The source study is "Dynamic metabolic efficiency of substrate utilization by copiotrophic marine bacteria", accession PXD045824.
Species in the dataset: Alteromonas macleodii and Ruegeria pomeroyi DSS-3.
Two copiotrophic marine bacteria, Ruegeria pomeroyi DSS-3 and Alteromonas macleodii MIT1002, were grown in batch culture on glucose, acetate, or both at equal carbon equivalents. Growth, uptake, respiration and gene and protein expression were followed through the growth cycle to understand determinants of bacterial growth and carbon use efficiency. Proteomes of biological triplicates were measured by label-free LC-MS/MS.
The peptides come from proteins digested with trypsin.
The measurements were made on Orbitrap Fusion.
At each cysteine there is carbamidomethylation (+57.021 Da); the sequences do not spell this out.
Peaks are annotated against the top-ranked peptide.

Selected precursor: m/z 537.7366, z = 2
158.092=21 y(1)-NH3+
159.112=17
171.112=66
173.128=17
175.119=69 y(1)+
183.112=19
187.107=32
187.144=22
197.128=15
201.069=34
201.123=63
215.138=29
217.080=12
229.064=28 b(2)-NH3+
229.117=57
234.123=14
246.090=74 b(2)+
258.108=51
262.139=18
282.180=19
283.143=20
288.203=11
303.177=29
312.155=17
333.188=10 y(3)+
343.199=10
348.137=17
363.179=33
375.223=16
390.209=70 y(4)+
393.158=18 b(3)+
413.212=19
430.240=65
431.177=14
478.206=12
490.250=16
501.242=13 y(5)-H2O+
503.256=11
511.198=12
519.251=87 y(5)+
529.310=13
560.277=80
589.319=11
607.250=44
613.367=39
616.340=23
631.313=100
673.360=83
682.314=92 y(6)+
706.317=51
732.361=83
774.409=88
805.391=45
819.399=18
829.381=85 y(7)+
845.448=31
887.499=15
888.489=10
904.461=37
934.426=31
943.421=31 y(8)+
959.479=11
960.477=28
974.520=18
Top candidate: MNFYEGSAR (prob. 0.99)
Precursor mass error: -1.3 ppm | Intensity explained: 27% | Bond coverage: 7 of 8 | Protein: Choline sulfatase (betC-1, Q5LUH1) | Position in protein: 303-311 | Order not shown by the fragments: S7-A8
Probable co-eluting peptide: AVVSEVDIDK, 2+, precursor 537.79. Ions: b(2)+ 171.112, y(2)+ 262.139, y(3)+ 375.223, y(4)+ 490.250, y(5)+ 589.319, y(7)+ 805.391, y(8)+ 904.461